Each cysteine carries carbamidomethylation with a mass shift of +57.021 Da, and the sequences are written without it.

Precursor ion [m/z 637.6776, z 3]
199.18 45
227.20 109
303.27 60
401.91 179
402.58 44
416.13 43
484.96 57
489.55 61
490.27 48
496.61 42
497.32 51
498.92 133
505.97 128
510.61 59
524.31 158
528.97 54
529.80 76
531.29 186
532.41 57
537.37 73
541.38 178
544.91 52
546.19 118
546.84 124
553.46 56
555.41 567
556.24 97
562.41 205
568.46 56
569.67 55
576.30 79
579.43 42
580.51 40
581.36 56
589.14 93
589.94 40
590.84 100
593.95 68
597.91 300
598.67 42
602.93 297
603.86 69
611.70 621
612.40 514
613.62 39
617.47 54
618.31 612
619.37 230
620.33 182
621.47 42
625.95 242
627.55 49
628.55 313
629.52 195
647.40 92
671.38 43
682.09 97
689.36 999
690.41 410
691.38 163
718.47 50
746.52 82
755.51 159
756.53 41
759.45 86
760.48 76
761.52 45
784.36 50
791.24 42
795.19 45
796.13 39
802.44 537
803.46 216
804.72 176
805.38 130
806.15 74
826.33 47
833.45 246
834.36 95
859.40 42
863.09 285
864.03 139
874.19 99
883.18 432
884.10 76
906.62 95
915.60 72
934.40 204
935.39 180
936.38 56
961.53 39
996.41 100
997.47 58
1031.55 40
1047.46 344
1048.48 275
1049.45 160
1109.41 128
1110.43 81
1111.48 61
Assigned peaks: 303.27 y3, 531.29 y5, 618.31 y6, 689.36 y7, 802.44 y8, 401.91 y8^2, 915.60 y9, 537.37 y11^2, 863.09 y17^2, 906.62 y18^2, 996.41 b10, 498.92 b10^2, 1109.41 b11, 555.41 b11^2, 611.70 b12^2, 647.40 b13^2, 805.38 b16^2, 833.45 b17^2, 883.18 b18^2, 671.38 y7-H2O, 602.93 b12-H2O^2, 746.52 b15-H2O^2 or y15-H2O^2, 755.51 y15^2 or b15^2, 532.41 y5 iso1, 619.37 y6 iso1, 690.41 y7 iso1, 803.46 y8 iso1, 997.47 b10 iso1, 1110.43 b11 iso1
Ranked matches:
  VSSQEHLGSALLASEVGVK - 99%
Modified residues: none | Molecular formula: C82H139N23O29 | Calculated monoisotopic mass: 1910.0109 Da | Explained intensity: 50% | Bond coverage: 11 of 18 | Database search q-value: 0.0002 | From protein: Inositol-1-monophosphatase (KP509_30G067000, A0A8T2R542) | Position in protein: 143-161 | Neutral mass: 1910.011 Da | Order not fixed by the main ion series: S3-G8, S9-A10, E15-V16

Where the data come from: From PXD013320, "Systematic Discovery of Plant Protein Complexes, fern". organism=Ceratopteris richardii. Conditions of this sample: run type: fraction series; material: frond extract; extract: native extract, size exclusion chromatography. Digestion of the proteins employed trypsin. MS instrument: Orbitrap Fusion. Expect fragment mass errors of up to 0.5 m/z.